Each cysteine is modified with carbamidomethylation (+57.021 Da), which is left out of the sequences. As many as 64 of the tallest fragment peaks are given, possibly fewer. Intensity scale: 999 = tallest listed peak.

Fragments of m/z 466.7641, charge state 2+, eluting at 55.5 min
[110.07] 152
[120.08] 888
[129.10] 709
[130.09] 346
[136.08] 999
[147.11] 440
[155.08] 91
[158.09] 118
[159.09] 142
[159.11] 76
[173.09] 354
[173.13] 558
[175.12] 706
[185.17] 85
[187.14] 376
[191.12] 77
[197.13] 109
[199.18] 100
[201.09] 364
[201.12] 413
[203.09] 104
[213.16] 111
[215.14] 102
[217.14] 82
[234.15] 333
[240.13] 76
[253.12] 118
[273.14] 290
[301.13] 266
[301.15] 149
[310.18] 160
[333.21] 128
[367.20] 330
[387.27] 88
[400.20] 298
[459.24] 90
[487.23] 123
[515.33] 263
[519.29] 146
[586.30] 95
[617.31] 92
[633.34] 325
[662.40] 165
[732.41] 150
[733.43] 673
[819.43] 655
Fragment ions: 129.10 [y1-H2O] | 819.43 [y7] | 173.13 [a2] | 147.11 [y1] | 201.12 [b2] | 130.09 [y1-NH3] | 234.15 [y2] | 633.34 [y5] | 400.20 [int VNW] | 732.41 [y6] | 519.29 [y4] | 159.09 [W immonium] | 333.21 [y3] | 487.23 [int SVNW]
Likeliest peptide: ISVNWVSK [99%]
Mods: none; Elemental formula: C43H69N11O12; Theoretical neutral mass: 931.5127 Da; Precursor mass error: +1.0 ppm; Intensity explained: 38%; Bond coverage: 7 of 7; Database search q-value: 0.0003; Protein match: 3-hydroxyisobutyryl-CoA hydrolase (A0A3Q7IN93); Organism: Solanum lycopersicum

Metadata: Source species: Solanum lycopersicum. Proteomes of tomato Micro-Tom wild type and gh3 mutant stamens are compared. Stamens from 10 mm buds were sampled under normal conditions and after 5 days of heat stress. The design tests genotype and heat effects. Conditions of this sample: strain: Micro-Tom; material: stamens from 10 mm floral buds. Proteolysis was carried out with trypsin. Acquisition was done on Q Exactive.